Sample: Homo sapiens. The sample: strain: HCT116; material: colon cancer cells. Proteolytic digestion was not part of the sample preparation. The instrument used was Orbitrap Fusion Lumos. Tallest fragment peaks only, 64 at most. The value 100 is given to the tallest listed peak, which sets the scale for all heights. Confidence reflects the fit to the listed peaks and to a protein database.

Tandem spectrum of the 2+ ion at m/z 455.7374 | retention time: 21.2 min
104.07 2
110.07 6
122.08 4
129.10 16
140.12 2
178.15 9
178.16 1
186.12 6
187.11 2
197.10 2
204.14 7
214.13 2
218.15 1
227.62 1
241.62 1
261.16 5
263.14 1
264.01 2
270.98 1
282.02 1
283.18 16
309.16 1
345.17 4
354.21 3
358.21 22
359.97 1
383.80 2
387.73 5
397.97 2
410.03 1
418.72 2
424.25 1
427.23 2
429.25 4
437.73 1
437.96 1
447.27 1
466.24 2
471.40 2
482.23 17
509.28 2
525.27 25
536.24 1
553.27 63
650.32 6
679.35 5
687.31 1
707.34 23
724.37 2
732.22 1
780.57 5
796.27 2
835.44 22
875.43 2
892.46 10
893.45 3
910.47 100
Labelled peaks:
204.14	y2
261.16	y3
358.21	y4
429.25	y5
427.23	y8 2+
214.13	b2
345.17	b3
482.23	b4
241.62	b4 2+
553.27	b5
650.32	b6
707.34	b7
835.44	b8
186.12	y2-H2O
187.11	y2-NH3
197.10	b2-NH3
536.24	b5-NH3
525.27	a5
679.35	a7
910.47	parent
283.18	PGK internal
354.21	APGK internal
110.07	H immonium
Top hit: GRMHAPGKG
Est. probability: 0.99
Modified residues: none | Chemical formula: C37H63N15O10S | Intensity explained: 79% | Backbone bonds with an ion: 8 of 8 | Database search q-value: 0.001 | Protein match: Small ribosomal subunit protein uS15 (RPS13, P62277) | Taxon: Homo sapiens | Order not fixed by the main ion series: none